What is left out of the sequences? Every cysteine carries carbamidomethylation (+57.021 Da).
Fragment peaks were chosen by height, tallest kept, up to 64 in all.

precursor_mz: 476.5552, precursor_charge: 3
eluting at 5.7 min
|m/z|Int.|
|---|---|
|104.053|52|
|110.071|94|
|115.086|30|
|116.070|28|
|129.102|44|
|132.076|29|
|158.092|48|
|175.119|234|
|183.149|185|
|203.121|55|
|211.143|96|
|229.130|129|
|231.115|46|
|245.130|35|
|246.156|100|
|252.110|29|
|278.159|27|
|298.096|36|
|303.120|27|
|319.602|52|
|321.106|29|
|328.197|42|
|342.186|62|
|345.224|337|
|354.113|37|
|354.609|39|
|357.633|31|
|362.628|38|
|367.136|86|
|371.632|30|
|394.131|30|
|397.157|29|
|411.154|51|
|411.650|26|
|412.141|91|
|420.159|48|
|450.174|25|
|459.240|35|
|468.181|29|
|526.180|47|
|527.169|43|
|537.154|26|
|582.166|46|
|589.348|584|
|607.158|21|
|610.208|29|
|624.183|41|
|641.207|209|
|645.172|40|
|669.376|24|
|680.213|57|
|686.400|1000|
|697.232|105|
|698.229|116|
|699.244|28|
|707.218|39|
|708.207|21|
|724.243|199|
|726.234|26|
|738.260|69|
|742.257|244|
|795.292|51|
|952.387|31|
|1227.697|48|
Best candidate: NCHNDTPLMVAR
Certainty: 99%
Backbone bonds with an ion: 9 of 11
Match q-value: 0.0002
Annotated peaks: Imm-M (104.053), Imm-H (110.071), y1-NH3 (158.092), y1 (175.119), int PL-CO (183.149), int MV-CO (203.121), int PL (211.143), y2-NH3 (229.130), int MV (231.115), int LM (245.130), y2 (246.156), int HN (252.110), int CH (298.096), b5 2+ (321.106), y3-NH3 (328.197), int PLM (342.186), y3 (345.224), b6-H2O 2+ (362.628), int HND (367.136), b6 2+ (371.632), b3-H2O (394.131), b7-H2O 2+ (411.154), b7-NH3 2+ (411.650), b3 (412.141), b7 2+ (420.159), y4-NH3 (459.240), b8-NH3 2+ (468.181), b4 (526.180), int CHND (527.169), y5 (589.348), b5-NH3 (624.183), b5 (641.207), y6-NH3 (669.376), y6 (686.400), b6-H2O (724.243), b6 (742.257), b8 (952.387)

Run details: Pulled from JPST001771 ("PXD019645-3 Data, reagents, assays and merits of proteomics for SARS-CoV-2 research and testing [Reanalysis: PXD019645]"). The sample: material: cells. The digest was prepared with trypsin. Acquisition instrument: Orbitrap Fusion Lumos.